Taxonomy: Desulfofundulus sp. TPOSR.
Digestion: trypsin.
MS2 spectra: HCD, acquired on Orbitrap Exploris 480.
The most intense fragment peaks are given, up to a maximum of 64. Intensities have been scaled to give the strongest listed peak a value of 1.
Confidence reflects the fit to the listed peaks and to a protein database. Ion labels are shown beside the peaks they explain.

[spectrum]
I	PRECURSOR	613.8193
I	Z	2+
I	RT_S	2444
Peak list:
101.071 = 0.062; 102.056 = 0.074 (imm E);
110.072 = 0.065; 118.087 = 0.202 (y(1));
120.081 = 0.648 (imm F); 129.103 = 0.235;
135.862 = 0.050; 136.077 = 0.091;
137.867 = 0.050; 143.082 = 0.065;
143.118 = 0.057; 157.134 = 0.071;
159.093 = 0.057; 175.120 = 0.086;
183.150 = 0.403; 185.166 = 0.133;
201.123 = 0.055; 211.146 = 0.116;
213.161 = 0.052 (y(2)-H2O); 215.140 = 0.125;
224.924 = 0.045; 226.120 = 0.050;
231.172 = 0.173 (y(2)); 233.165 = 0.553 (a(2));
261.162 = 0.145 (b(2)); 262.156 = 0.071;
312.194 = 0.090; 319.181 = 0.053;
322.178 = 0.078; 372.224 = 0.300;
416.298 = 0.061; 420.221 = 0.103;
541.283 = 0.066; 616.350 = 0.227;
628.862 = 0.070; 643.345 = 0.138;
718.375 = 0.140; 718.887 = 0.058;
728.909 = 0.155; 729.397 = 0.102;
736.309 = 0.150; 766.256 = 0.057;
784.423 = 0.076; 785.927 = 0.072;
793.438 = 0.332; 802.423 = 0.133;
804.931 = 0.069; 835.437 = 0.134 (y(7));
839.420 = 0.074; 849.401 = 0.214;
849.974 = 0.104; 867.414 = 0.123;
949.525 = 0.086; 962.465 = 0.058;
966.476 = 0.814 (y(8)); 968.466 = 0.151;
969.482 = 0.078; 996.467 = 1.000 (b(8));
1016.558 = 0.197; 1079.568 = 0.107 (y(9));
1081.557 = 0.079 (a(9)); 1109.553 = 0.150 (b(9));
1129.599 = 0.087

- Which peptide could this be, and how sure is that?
  FLMDRGFELV
Certainty: 99%